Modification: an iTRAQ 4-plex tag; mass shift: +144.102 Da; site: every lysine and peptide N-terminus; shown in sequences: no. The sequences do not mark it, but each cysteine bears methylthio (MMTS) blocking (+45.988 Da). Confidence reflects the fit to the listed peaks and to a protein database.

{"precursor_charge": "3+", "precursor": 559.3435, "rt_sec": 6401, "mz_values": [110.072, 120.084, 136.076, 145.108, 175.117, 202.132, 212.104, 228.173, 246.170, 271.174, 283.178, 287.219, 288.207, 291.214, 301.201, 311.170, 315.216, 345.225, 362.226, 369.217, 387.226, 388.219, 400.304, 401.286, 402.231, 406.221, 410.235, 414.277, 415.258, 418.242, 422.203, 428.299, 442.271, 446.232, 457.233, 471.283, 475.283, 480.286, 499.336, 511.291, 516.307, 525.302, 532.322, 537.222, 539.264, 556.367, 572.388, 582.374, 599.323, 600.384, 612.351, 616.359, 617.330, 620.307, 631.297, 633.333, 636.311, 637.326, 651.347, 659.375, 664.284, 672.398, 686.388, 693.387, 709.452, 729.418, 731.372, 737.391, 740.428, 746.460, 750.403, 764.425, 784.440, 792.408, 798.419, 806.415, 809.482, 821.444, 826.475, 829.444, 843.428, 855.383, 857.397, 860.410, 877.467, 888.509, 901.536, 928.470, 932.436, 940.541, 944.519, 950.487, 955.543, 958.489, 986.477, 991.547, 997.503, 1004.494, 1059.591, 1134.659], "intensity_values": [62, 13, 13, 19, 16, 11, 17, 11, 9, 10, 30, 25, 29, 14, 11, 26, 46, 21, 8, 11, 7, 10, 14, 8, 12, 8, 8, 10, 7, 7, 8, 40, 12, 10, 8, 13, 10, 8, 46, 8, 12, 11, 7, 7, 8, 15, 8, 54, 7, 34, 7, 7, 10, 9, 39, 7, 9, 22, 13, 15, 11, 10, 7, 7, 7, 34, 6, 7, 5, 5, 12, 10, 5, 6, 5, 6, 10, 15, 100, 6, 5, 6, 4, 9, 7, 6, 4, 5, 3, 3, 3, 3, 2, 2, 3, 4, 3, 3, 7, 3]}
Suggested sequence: GLIATHIPGGVVELR
Chance of being right: 0.99
Molecular formula: C73[13C]3H130N21[15N]O20; Calculated monoisotopic mass: 1674.9903 Da; Precursor mass error: +11.0 ppm; Share of listed intensity explained: 47%; Protein: ATP-binding cassette domain-containing protein (DN052_12390, A0A2W1K0Y0); Observed mass: 1675.009 Da
Ions assigned:
* 110.07 = imm. H
* 145.11 = intact tag
* 175.12 = y1
* 202.13 = b1
* 212.10 = int PGG
* 271.17 = y2-NH3
* 287.22 = a2
* 288.21 = y2
* 311.17 = int PGGV
* 315.22 = b2
* 400.30 = a3
* 428.30 = b3
* 499.34 = b4
* 516.31 = y4
* 572.39 = a5
* 582.37 = b5-H2O
* 600.38 = b5
* 672.40 = y6
* 729.42 = y7
* 826.48 = y8
* 1059.59 = y10-NH3
Probable co-eluting peptide: WQGDPEALYEGLR (3+, m/z 559.95): y3 345.23, b4 631.30, y5 637.33, b6 857.40, y8 950.49

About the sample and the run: The sample was sourced from Acidithiobacillus ferrooxidans ATCC 53993. Conditions of this sample: strain: ATCC 53993; material: cells; itraq mix: control (114), adapted to 100 mM CdSO4 (115), 60 min shock in 75 mM CdSO4 (116). Digested with trypsin. Spectra were acquired on TripleTOF 5600.